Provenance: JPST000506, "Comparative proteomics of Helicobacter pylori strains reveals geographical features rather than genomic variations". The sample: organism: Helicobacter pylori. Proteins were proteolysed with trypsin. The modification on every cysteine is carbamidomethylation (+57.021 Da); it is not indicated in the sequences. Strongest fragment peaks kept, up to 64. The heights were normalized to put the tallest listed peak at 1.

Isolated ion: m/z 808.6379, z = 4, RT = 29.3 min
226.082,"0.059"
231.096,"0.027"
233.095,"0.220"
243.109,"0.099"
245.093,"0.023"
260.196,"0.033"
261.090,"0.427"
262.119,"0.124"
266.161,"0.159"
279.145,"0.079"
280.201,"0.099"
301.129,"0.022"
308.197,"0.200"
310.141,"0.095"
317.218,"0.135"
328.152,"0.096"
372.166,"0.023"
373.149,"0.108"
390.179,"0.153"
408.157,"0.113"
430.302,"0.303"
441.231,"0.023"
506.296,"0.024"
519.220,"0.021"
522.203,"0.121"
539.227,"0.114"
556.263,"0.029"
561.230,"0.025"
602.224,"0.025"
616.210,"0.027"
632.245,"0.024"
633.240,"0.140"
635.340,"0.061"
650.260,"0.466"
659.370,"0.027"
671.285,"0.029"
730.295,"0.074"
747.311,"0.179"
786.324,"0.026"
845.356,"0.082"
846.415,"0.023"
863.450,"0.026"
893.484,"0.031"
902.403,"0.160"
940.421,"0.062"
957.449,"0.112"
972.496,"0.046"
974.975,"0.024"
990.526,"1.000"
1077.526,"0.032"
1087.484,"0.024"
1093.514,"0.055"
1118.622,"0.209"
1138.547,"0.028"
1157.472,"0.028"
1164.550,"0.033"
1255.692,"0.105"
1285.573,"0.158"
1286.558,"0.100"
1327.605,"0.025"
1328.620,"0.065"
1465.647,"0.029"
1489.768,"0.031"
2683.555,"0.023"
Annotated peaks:
m/z 231.096: int TE
m/z 233.095: a2
m/z 243.109: int NQ
m/z 260.196: y2
m/z 261.090: b2
m/z 262.119: int FN
m/z 266.161: int HK
m/z 301.129: int YH
m/z 308.197: int PPL
m/z 310.141: int PTE-H2O
m/z 317.218: y3
m/z 328.152: int PTE
m/z 372.166: int AYH
m/z 390.179: int FNQ
m/z 408.157: b3
m/z 430.302: y4
m/z 441.231: int LPTE
m/z 506.296: int PPLPT
m/z 519.220: int EFNQ
m/z 522.203: b4
m/z 556.263: int PTEID
m/z 561.230: int PSFND
m/z 632.245: b5-H2O
m/z 633.240: b5-NH3
m/z 635.340: int PPLPTE
m/z 650.260: b5
m/z 659.370: y6
m/z 671.285: int PTEIDD
m/z 730.295: b6-NH3
m/z 747.311: b6
m/z 893.484: y8
m/z 940.421: b8-NH3
m/z 957.449: b8
m/z 990.526: y9
m/z 1118.622: y10
m/z 1255.692: y11
m/z 1489.768: y13
Proposed peptides:
1. MEFNQPPLPTEIDDDAYHKPSFNDLGLK 99%
Mods: none
Formula: C145H215N35O47S
Precursor mass error: -0.2 ppm
Intensity explained: 77%
Bond coverage: 15 of 27
Observed mass: 3230.522 Da
Order taken from the database: M1-E2, P7-L8, P9-D15, A16-Y17, S21-F22, N23-D24, L27-K28